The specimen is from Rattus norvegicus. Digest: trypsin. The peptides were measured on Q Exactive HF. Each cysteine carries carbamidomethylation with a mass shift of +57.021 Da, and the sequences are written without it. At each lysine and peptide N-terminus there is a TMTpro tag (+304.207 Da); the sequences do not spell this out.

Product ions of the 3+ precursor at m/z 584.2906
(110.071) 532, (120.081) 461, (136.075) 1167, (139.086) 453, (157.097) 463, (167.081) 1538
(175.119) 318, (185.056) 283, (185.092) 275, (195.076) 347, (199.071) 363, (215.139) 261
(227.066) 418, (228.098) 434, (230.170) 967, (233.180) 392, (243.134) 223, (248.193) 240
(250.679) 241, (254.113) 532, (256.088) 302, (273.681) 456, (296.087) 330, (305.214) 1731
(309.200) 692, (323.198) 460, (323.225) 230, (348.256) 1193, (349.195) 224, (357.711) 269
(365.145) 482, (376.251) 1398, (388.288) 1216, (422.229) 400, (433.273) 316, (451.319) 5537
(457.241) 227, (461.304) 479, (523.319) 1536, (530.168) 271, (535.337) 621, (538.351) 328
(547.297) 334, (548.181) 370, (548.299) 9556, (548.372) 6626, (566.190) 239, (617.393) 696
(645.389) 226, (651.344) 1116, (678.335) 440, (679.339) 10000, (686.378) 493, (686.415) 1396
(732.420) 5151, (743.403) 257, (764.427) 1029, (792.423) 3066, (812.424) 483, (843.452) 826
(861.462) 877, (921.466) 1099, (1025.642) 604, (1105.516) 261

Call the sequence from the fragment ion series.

Precursor (3+) at m/z 584.2906: neutral mass 1749.850 Da.

With a proton (1.007) as the starting point, the b ladder from the N-terminus reads:
b1 376.251: +375.244 = A with the terminal +304.21
b2 433.273: +57.022 = G
b3 548.299: +115.026 = D
b4 679.339: +131.040 = M
b5 792.423: +113.084 = L/I
b6 921.466: +129.043 = E
MH+ less water exceeds the last b ion by 811.38, corresponding to residues not identified by this step

What the steps support is AGDMLE<811.38>; they leave the rest open. Any L could be I.

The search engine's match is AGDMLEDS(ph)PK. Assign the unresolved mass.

DS(ph)PK(tmtpro) accounts for the 811.38 gap (calc. 811.380).
Peptide mass: 1749.851 Da (calculated).

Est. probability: 99%
Fragment matches: 215.14 -> LE-CO internal; 243.13 -> LE internal; 305.21 -> whole tag; 309.20 -> y3-H3PO4++; 348.26 -> a1; 376.25 -> b1; 433.27 -> b2; 451.32 -> y1; 548.30 -> b3; 548.37 -> y2; 617.39 -> y3-H3PO4; 651.34 -> a4; 679.34 -> b4; 732.42 -> y4-H3PO4; 764.43 -> a5; 792.42 -> b5; 861.46 -> y5-H3PO4; 921.47 -> b6; 1105.52 -> b8-H3PO4